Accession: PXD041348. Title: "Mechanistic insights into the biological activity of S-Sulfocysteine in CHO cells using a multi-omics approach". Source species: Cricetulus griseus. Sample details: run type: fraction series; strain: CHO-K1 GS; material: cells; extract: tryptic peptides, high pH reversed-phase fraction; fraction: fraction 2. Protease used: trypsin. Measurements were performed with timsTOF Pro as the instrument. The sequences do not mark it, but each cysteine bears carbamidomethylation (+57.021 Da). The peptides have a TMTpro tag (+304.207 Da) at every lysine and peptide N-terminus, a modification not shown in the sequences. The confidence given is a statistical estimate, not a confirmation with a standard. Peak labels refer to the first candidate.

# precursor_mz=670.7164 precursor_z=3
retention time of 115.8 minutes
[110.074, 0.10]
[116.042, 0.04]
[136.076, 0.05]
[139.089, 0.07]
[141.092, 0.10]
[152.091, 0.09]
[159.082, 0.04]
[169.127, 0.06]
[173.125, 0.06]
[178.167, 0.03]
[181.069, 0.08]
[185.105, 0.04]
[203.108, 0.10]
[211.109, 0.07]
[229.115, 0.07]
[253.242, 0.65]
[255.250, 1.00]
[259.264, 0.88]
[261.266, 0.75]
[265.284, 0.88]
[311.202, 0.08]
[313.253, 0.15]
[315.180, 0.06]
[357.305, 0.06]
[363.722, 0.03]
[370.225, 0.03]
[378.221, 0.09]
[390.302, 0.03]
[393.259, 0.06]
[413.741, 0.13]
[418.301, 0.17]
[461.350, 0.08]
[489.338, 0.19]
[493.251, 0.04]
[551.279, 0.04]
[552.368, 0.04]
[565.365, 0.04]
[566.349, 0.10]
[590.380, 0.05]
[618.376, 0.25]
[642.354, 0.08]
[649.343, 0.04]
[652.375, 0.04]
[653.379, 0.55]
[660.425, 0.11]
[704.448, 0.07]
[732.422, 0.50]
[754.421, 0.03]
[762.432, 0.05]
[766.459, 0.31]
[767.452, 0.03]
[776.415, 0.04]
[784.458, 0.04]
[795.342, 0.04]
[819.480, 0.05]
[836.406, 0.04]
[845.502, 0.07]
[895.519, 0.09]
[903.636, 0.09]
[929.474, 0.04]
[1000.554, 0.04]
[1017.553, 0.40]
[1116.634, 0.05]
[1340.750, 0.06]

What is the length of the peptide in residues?
Number of residues: 13.

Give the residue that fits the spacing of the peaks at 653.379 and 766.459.
Gap: 113.080 | Match: leucine or isoleucine (L/I) | Residue mass: 113.084

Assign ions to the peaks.
390.302 -> a1 | 418.301 -> b1 | 489.338 -> b2 | 566.349 -> y2 | 590.380 -> a3 | 618.376 -> b3 | 653.379 -> y3 | 732.422 -> b4 | 766.459 -> y4 | 845.502 -> b5 | 1017.553 -> b7 | 1116.634 -> b8 | 1340.750 -> b10-17

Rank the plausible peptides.
IAENLGDVQISDK
Match confidence: almost certain

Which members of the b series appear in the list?
b1, b2, b3, b4, b5, b7 and b8.